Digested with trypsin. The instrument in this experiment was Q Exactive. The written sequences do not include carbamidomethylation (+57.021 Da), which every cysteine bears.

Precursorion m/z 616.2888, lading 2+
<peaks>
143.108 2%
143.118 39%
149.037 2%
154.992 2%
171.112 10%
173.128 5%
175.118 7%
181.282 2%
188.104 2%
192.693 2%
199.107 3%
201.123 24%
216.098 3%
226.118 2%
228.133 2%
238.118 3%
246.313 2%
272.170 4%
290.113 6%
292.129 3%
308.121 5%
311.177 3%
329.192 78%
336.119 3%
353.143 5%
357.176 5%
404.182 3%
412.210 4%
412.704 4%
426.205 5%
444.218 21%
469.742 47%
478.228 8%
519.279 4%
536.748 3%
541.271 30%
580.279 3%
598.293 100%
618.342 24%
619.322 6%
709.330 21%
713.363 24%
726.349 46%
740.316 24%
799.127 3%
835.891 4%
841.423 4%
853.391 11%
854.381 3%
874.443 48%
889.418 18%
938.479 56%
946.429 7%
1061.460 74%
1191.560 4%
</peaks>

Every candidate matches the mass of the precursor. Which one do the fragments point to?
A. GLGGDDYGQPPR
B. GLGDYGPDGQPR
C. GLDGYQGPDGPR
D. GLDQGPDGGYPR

Candidate C: GLDGYQGPDGPR. Ion types: b and y; matched: 5 for A, 7 for B, 11 for C and 6 for D.

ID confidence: secure
Peaks accounted for:
  143.12 a2
  171.11 b2
  175.12 y1
  272.17 y2
  292.13 int(YQ)
  329.19 y3
  336.12 int(DGY)
  426.21 y4-H2O
  444.22 y4
  541.27 y5
  580.28 y6-H2O
  598.29 y6
  709.33 y7-NH3
  726.35 y7
  889.42 y8
  946.43 y9
  1061.46 y10